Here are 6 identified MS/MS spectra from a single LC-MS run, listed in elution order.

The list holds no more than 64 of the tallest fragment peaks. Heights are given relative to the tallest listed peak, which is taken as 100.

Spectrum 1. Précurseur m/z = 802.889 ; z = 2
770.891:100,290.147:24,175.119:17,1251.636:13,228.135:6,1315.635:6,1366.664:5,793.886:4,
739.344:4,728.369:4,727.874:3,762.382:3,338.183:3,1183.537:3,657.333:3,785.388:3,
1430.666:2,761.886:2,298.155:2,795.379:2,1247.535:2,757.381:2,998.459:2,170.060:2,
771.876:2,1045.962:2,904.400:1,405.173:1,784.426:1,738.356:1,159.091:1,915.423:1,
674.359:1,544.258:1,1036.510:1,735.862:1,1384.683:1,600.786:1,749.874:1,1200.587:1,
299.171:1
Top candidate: AGVLGQM(ox)EELRDDR, good, 90%
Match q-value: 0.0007; Order not shown by the fragments: A1-V3, L4-E9, L10-R11
Ion assignments: y1 +R (175.119); y2 +D (290.147); y3 +D (405.173); y5 +LR (674.359); b3 +AGV (228.135); b12 (1315.635); b13 +D (1430.666); y5-NH3 (657.333); y6-H2O (785.388); y7-NH3 (915.423); y10-NH3 (1247.535); b12-CH4SO (1251.636); b13-CH4SO (1366.664); parent-CH4SO²⁺ (770.891); parent-H2O²⁺ (793.886); internal LGQ (299.171)

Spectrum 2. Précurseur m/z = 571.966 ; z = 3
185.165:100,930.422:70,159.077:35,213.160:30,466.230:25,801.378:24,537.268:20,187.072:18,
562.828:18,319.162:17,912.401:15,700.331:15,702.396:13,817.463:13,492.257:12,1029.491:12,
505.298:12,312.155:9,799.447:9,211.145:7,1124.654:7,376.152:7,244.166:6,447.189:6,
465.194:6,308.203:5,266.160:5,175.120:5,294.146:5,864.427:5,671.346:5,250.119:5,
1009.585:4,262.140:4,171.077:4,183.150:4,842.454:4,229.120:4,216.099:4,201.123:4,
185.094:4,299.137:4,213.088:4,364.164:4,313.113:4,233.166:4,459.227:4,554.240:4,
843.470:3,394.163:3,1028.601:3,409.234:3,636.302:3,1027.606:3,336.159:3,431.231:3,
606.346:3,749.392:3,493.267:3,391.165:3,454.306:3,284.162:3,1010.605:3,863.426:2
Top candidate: DASGATSPPIPEHKPLP, good, 90%
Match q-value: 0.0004; Order not shown by the fragments: D1-A2, S3-T6, P9-I10, P11-H13, K14-P17
Ion assignments: y4 (454.306); y7 +PEH (817.463); y7²⁺ (409.234); y9 +PI (1027.606); y10 +P (1124.654); y10²⁺ (562.828); y11²⁺ +S (606.346); b2 +DA (187.072); y2-H2O (211.145); y6-H2O (702.396); y7-H2O (799.447); y9-H2O (1009.585); y9-H2O²⁺ (505.298); b4-H2O (313.113); a2 (159.077); internal ASG (216.099); internal PEH (364.164); internal PEHK (492.257); y9 iso1 (1028.601)
Another precursor seems to contribute: LVETYAFGDK (2+, m/z 571.79): b2 (213.160); y2 (262.140); y3 (319.162); y4 (466.230); y5 (537.268); y6 (700.331); y7 (801.378); y8 (930.422); y9 (1029.491)

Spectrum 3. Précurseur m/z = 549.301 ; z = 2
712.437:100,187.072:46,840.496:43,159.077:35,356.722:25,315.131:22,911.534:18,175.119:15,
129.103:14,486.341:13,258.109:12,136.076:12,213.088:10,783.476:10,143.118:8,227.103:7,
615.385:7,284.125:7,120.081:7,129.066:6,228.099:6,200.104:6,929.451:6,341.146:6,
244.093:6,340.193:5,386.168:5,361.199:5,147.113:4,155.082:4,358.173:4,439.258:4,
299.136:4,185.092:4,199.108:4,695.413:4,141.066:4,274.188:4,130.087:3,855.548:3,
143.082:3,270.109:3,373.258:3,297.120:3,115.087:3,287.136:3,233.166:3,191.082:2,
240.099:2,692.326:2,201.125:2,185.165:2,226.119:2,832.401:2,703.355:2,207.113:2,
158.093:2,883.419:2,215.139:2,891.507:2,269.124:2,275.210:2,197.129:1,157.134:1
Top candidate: DAAGAPELVVR, firm, 99%
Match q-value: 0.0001; Order not shown by the fragments: D1-A2
Ion assignments: y1 +R (175.119); y2 +V (274.188); y3 +V (373.258); y4 +L (486.341); y5 +E (615.385); y6 +P (712.437); y6²⁺ (356.722); y7 +A (783.476); y8 +G (840.496); y9 +A (911.534); b2 +DA (187.072); b3 +A (258.109); b4 +G (315.131); b5 +A (386.168); y1-NH3 (158.093); y6-NH3 (695.413); b3-H2O (240.099); b4-H2O (297.120); a2 (159.077); a4 (287.136); a5 (358.173); internal AA-CO (115.087); internal AG (129.066); internal AA (143.082); internal PE-CO (199.108); internal AAG (200.104); internal GAP (226.119); internal PE (227.103); internal PELV (439.258)

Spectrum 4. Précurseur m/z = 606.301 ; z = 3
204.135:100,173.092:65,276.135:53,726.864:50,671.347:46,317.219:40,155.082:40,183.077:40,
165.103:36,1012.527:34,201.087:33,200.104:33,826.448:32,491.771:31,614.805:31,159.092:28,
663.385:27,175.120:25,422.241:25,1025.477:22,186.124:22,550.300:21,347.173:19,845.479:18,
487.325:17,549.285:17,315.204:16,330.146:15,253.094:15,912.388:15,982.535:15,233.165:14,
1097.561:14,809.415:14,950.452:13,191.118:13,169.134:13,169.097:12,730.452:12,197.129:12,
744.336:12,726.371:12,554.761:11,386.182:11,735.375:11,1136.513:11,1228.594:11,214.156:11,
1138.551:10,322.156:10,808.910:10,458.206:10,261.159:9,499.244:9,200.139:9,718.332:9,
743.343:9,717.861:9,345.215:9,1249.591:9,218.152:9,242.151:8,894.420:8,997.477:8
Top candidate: EAFQLMDHDKDGIIGK, firm, 99%
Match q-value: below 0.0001; From protein: Myosin regulatory light chain 2 (Q1HPS0); Order not shown by the fragments: E1-A2, K10-D11, G12-I13, G15-K16
Ion assignments: y2 +GK (204.135); y3 +I (317.219); y5 +GI (487.325); y7 +KD (730.452); y8 +D (845.479); y9 +H (982.535); y9²⁺ (491.771); y10 +D (1097.561); y10²⁺ (549.285); y11 +M (1228.594); y11²⁺ (614.805); y12²⁺ +L (671.347); y13²⁺ +Q (735.375); y14²⁺ +F (808.910); b2 +EA (201.087); y2-H2O (186.124); y13-H2O²⁺ (726.371); y13-NH3²⁺ (726.864); b2-H2O (183.077); b3-H2O (330.146); b4-H2O (458.206); a2 (173.092); internal QL-CO (214.156); internal QL (242.151); internal DH (253.094); internal FQ (276.135); internal AFQ (347.173); y14²⁺ iso1 (809.415)

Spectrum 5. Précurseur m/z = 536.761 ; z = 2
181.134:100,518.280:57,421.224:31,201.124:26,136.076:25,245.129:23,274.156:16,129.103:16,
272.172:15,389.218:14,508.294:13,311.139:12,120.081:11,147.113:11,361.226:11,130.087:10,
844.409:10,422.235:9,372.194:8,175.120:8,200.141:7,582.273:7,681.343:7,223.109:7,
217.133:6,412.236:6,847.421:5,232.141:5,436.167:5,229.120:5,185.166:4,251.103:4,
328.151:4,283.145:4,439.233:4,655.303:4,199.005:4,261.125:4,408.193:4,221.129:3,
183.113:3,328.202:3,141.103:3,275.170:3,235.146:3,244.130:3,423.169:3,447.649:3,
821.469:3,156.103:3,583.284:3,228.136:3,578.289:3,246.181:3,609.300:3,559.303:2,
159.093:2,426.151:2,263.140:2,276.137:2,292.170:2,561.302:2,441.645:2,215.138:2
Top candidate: DLYVC(cam)FQK, firm, 99%
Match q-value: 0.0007; From protein: Adenosine deaminase (A0A8R2R078); Order not shown by the fragments: D1-L2, C5-F6
Ion assignments: y1 +K (147.113); y2 +Q (275.170); y4 +C(cam)F (582.273); y5 +V (681.343); y6 +Y (844.409); b2 +DL (229.120); y1-H2O (129.103); y1-NH3 (130.087); a2 (201.124); internal YVC(cam) (423.169); internal C(cam)FQ (436.167); immonium F (120.081); immonium Y (136.076)

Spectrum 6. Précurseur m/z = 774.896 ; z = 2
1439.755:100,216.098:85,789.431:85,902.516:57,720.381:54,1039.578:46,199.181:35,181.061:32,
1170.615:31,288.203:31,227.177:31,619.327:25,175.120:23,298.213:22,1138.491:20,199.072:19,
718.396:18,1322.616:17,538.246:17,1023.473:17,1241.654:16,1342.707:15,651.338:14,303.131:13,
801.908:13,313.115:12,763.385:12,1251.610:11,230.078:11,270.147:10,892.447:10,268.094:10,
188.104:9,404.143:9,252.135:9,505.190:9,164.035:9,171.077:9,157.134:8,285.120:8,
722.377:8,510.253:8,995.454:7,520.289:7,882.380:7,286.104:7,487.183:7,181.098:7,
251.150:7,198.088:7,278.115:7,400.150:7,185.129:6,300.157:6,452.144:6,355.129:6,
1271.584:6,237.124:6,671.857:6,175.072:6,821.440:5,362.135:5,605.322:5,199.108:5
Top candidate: LLALDMESAEESIK, good, 90%
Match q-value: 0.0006; From protein: Carbonyl reductase (A0A8R2AT96); Order not shown by the fragments: M6-E7, S8-A9, E10-K14
Ion assignments: y5 (605.322); y7 +SA (763.385); y9 +ME (1023.473); y10 +D (1138.491); y12 +AL (1322.616); b2 +LL (227.177); b3 +A (298.213); b12-H2O (1271.584); a2 (199.181)
Another precursor seems to contribute: SQSSNDTYPTAMHIAVAMELR (3+, m/z 774.70): y1 (175.120); b2 (216.098); y2 (288.203); b3 (303.131); y5 (619.327); y6 (718.396); y7 (789.431); y8 (902.516); y9 (1039.578); y10 (1170.615); y11 (1241.654); y12 (1342.707); y13 (1439.755)

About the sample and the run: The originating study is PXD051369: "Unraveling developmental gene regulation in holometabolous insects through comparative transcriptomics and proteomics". Organism(s): Bombyx mori. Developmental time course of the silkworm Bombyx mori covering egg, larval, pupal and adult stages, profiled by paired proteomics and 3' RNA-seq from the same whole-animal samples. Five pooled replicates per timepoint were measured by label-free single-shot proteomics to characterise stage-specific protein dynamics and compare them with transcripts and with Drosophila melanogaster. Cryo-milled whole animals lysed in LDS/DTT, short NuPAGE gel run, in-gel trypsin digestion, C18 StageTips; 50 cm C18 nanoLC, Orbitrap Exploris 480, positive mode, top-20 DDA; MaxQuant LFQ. The sample: material: whole animal; time: pupa, day 3 post-pupation; stage: pupa. Digestion: trypsin. The spectra come from Orbitrap Exploris 480, and fragmentation was by HCD.